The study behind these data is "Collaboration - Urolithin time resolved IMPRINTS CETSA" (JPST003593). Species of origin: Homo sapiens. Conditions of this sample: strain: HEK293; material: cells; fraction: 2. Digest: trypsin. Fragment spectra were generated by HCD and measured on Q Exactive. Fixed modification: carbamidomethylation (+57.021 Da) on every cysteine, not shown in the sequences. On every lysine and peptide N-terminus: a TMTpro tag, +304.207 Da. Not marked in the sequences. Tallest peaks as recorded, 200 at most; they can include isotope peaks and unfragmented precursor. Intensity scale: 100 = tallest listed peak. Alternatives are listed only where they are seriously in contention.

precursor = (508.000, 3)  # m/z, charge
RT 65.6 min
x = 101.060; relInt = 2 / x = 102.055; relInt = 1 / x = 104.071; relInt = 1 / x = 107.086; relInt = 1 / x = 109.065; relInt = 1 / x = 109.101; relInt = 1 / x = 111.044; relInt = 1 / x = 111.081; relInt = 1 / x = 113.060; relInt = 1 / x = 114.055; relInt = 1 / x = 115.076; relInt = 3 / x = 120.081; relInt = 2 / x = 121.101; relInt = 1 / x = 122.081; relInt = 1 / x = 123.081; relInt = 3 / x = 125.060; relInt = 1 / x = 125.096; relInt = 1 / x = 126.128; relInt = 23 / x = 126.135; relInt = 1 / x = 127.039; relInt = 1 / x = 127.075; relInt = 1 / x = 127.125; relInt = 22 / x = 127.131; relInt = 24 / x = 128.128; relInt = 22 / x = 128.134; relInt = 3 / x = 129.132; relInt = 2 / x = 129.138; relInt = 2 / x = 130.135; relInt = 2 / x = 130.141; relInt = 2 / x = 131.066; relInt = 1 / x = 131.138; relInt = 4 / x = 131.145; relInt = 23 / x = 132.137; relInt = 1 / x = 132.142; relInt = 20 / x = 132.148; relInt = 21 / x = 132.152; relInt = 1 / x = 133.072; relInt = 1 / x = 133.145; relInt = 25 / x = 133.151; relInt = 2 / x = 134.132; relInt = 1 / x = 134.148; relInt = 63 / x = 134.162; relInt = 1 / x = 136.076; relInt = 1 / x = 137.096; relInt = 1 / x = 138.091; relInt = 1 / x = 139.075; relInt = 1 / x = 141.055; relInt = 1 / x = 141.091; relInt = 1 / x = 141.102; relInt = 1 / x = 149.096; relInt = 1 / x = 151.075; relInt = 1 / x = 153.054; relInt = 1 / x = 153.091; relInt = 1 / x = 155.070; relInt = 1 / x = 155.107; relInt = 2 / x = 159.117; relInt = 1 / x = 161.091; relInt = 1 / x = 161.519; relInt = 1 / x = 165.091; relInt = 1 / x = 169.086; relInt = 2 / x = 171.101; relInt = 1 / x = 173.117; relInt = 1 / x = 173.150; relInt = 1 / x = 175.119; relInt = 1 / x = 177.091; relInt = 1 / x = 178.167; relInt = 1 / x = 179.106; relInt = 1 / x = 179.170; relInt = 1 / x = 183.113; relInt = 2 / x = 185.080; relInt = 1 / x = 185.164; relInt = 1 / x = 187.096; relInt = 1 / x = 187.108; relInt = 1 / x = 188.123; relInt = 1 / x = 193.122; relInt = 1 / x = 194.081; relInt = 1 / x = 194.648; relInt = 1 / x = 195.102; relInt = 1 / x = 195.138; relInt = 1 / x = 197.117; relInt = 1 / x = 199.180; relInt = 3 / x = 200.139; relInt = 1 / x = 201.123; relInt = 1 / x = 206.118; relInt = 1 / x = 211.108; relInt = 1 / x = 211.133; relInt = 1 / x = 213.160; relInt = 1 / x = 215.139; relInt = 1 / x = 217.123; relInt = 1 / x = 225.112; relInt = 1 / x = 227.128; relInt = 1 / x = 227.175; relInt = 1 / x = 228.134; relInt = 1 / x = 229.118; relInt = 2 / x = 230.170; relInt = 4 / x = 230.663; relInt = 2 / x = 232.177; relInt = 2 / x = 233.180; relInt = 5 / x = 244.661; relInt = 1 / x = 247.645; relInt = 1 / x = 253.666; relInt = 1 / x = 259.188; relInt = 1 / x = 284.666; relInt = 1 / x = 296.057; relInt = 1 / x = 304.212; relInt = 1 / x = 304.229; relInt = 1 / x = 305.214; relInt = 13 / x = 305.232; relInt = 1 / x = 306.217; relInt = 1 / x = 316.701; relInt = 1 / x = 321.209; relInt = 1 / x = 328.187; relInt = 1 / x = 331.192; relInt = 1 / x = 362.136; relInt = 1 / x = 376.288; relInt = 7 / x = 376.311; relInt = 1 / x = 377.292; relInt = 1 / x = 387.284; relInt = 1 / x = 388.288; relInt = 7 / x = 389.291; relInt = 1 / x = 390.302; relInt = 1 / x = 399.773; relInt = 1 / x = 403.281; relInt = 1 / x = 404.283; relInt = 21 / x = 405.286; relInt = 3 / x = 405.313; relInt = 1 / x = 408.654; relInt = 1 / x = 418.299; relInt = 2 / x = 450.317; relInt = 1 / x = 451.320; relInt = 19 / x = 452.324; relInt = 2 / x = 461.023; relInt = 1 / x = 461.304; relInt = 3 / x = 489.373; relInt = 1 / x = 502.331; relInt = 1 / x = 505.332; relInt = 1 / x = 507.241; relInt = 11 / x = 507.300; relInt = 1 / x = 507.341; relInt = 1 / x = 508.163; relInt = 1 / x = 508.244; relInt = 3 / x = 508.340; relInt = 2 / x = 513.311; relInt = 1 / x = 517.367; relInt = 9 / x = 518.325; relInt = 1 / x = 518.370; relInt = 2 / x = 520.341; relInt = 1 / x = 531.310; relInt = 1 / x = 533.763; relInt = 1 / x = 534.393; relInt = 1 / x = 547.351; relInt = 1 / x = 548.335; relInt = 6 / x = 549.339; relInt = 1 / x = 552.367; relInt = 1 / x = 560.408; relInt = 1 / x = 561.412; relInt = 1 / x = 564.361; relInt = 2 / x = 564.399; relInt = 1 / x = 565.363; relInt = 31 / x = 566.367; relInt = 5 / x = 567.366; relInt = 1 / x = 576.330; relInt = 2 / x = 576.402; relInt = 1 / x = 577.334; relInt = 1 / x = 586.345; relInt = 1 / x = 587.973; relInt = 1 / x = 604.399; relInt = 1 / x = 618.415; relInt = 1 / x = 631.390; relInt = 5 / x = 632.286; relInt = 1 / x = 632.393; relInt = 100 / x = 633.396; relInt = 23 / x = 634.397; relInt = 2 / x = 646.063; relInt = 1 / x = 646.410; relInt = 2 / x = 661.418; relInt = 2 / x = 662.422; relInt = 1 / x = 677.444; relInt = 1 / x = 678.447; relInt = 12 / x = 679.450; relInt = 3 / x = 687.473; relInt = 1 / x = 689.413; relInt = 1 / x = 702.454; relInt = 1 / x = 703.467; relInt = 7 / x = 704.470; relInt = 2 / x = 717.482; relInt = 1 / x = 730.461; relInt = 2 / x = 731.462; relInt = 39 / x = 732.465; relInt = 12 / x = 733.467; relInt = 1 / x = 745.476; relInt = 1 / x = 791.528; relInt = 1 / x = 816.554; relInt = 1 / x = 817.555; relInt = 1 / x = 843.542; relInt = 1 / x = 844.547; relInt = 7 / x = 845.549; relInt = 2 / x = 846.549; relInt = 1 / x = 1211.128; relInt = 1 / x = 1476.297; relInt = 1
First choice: VLDVILNK (99%)
Modified residues: only the fixed ones
Calculated mass: 1520.9787 Da
Explained intensity: 81%
From protein: Proteasome adapter and scaffold protein ECM29 (ECPAS, Q5VYK3)
Residues: 942-949
Protein's organism: Homo sapiens
Observed mass: 1520.978 Da
What each peak is:
  632.393 b3
  134.148 reporter ion
  731.462 b4
  565.363 y2
  133.145 reporter ion
  127.131 reporter ion
  131.145 reporter ion
  126.128 reporter ion
  633.396 b3 iso1
  128.128 reporter ion
  127.125 reporter ion
  404.283 b1
  132.148 reporter ion
  132.142 reporter ion
  451.320 y1
  305.214 intact tag
  678.447 y3
  732.465 b4 iso1
  517.367 b2
  844.547 b5
  703.467 a4
  376.288 a1
  548.335 y2-NH3
  566.367 y2 iso1
  131.138 reporter ion
  679.450 y3 iso1
  199.180 internal-IL-CO
  405.286 b1 iso1
  128.134 reporter ion
  452.324 y1 iso1
  704.470 a4 iso1
  133.151 reporter ion
  845.549 b5 iso1
  129.132 reporter ion
  634.397 b3 iso2
  130.141 reporter ion
  661.418 y3-NH3
  518.370 b2 iso1
  129.138 reporter ion
  229.118 internal-LD
  130.135 reporter ion
  733.467 b4 iso2
  816.554 a5
  549.339 y2-NH3 iso1
  306.217 intact tag iso1
  228.134 internal-LN
  227.175 internal-IL
  604.399 a3
  791.528 y4
  489.373 a2
  662.422 y3-NH3 iso1
  132.137 reporter ion
  185.164 internal-VI-CO
  377.292 a1 iso1
  817.555 a5 iso1
  213.160 internal-VI
  547.351 y2-H2O
  201.123 internal-LD-CO
  200.139 internal-LN-CO
  846.549 b5 iso2
  126.135 reporter ion
  132.152 reporter ion
  567.366 y2 iso2
  328.187 internal-LDV